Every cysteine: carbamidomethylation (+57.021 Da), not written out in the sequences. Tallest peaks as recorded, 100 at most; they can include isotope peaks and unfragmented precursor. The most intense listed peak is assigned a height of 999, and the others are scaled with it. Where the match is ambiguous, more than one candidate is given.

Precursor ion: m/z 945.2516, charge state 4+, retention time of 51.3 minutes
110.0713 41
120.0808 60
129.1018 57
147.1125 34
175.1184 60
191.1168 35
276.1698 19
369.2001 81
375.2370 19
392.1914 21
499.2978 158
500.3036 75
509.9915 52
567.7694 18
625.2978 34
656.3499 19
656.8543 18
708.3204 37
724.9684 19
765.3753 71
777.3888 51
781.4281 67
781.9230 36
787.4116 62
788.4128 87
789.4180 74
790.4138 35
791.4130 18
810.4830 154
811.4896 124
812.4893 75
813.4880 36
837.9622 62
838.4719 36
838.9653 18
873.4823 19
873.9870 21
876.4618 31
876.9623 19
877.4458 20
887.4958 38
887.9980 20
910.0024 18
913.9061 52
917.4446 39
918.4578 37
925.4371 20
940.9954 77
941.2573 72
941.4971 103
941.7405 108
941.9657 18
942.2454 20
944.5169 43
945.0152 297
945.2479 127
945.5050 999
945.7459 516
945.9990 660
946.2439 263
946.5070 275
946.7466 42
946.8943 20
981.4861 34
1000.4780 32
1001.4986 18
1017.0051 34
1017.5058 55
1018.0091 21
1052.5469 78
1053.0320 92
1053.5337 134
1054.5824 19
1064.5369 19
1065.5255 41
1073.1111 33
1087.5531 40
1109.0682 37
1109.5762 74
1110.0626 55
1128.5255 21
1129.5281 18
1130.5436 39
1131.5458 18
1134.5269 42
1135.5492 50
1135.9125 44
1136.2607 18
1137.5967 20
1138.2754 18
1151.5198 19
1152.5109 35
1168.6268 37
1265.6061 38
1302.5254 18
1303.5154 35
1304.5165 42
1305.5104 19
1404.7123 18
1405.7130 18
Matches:
  FKVGSHDLTLVNLHLAALTLLGSENPSKNHSDGHR 0.90
Elemental formula: C165H265N51O51 | Calculated mass: 3776.9711 Da | Error: +1.7 ppm | Intensity explained: 16% | Cleavages seen: 11 of 34 | From protein: Endonuclease/exonuclease/phosphatase family domain-containing protein 1 (EEPD1, Q7L9B9) | Position in protein: 391-425 | Order taken from the database: F1-K2, G4-H6, D7-H14, L18-N25, P26-N29, H30-D32, G33-H34
Matched peaks: 175.1184 y1 | 369.2001 y3 | 708.3204 y6 | 1134.5269 y10 | 567.7694 y10++ | 981.4861 y18++ | 1017.0051 y19++ | 1052.5469 y20++ | 1109.0682 y21++ | 876.4618 y33++++ | 276.1698 b2 | 375.2370 b3 | 656.3499 b6 | 781.4281 b14++ | 837.9622 b15++ | 873.4823 b16++ | 940.9954 precursor-NH3++++ | 945.2479 precursor++++ | 110.0713 immonium H | 120.0808 immonium F | 781.9230 b14++ isotope | 873.9870 b16++ isotope | 1017.5058 y19++ isotope | 1018.0091 y19++ 2nd isotope | 1109.5762 y21++ isotope

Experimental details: Material from Homo sapiens was analysed. Digested with trypsin. Acquired with HCD fragmentation.